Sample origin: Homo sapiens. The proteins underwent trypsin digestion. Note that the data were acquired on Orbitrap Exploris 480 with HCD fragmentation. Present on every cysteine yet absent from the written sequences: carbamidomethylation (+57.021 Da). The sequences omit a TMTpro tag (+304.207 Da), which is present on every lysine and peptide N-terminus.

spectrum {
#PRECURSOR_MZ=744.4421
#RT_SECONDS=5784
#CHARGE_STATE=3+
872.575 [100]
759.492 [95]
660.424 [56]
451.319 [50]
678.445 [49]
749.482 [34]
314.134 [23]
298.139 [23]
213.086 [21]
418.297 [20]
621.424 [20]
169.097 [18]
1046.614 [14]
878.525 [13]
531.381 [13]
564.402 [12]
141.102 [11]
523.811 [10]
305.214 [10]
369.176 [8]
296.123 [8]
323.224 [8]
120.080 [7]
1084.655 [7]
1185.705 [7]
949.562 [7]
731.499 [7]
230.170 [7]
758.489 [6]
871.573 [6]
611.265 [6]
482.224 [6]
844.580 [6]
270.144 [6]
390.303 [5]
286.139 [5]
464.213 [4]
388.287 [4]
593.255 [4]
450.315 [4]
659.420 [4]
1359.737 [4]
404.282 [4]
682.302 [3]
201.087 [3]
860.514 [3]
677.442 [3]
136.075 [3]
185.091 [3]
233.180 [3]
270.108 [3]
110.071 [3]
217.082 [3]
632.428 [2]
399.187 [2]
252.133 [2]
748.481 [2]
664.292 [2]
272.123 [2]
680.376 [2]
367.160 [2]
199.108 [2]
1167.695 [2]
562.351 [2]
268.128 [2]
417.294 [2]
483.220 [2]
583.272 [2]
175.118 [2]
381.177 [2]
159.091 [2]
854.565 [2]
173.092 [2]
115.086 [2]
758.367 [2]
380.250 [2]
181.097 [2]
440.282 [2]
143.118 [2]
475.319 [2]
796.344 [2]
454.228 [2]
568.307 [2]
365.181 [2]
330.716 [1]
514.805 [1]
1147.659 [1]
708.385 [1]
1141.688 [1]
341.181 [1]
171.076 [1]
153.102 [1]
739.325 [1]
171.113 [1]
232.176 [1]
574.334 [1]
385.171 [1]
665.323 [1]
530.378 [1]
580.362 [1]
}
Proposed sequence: IIEVIPDTPAEAGGLK
Reliability: confident
Other contenders: none
Formula: C89[13C]14H173N19[15N]4O30 | Monoisotopic mass: 2230.3070 Da | Precursor error: -1.1 ppm | Explained intensity: 85% | Backbone bonds with an ion: 14 of 15 | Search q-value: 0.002 | Protein: Serine protease HTRA1 (HTRA1, Q92743) | Organism: Homo sapiens | Peptide ends: one end was not made by the enzyme | Order taken from the database: P6-D7
Fragment matches:
m/z 141.102: internal PA-CO
m/z 143.118: internal GL-CO
m/z 169.097: internal PA
m/z 171.113: internal GL
m/z 173.092: internal AE-CO
m/z 181.097: internal TP-H2O
m/z 185.091: internal PD-CO
m/z 199.108: internal TP
m/z 201.087: internal AE
m/z 213.086: internal PD
m/z 217.082: internal DT
m/z 252.133: internal TPA-H2O
m/z 270.144: internal TPA
m/z 272.123: internal AEA
m/z 296.123: internal PDT-H2O
m/z 298.139: internal PAE
m/z 305.214: cleaved tag
m/z 314.134: internal PDT
m/z 369.176: internal PAEA
m/z 385.171: internal DTPA
m/z 390.303: a1
m/z 399.187: internal TPAE
m/z 418.297: b1
m/z 451.319: y1
m/z 482.224: internal PDTPA
m/z 483.220: internal PAEAGG
m/z 514.805: y8-H2O^2+
m/z 523.811: y8^2+
m/z 531.381: b2
m/z 564.402: y2
m/z 574.334: y9^2+
m/z 611.265: internal PDTPAE
m/z 621.424: y3
m/z 632.428: a3
m/z 660.424: b3
m/z 678.445: y4
m/z 680.376: y11^2+
m/z 731.499: a4
m/z 749.482: y5
m/z 759.492: b4
m/z 844.580: a5
m/z 854.565: b5-H2O
m/z 860.514: y6-H2O
m/z 872.575: b5
m/z 878.525: y6
m/z 949.562: y7
m/z 1046.614: y8
m/z 1084.655: b7
m/z 1147.659: y9
m/z 1167.695: b8-H2O
m/z 1185.705: b8
m/z 1359.737: y11